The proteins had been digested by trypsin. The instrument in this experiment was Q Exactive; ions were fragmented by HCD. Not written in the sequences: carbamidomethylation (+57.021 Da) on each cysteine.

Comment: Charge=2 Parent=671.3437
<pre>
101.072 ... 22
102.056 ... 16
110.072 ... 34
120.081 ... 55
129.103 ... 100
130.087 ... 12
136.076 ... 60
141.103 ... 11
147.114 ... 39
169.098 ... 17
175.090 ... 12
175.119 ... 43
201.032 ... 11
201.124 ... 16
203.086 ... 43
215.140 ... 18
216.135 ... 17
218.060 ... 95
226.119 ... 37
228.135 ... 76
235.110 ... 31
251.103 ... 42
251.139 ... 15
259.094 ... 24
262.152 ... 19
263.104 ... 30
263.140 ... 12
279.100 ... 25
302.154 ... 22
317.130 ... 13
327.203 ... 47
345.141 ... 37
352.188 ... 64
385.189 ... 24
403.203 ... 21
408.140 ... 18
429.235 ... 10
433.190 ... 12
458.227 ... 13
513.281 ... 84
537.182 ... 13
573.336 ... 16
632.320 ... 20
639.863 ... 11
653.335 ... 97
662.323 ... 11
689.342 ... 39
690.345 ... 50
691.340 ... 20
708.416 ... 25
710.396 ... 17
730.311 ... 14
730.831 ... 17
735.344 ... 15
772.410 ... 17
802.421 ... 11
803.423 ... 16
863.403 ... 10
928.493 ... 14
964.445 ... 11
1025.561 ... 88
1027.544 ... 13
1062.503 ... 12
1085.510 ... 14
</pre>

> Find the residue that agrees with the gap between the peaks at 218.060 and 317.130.
Gap: 99.070 | Match: valine (V) | Residue mass: 99.068

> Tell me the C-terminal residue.
Arginine (R)

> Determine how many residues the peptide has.
It has 12 residues.

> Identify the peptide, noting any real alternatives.
1. GCVPAFHGIVER (99%)

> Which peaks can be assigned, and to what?
102.056 imm. E
110.072 imm. H
120.081 imm. F
175.119 y1
218.060 b2
317.130 b3
429.235 y7(2+)
513.281 y9(2+)
573.336 y5
710.396 y6
1025.561 y9
Looks chimeric with: DYEEIGPSICR/2 at m/z 669.80, with b2 279.100, b3 408.140, b4 537.182, y5 632.320, y6 689.342, y7 802.421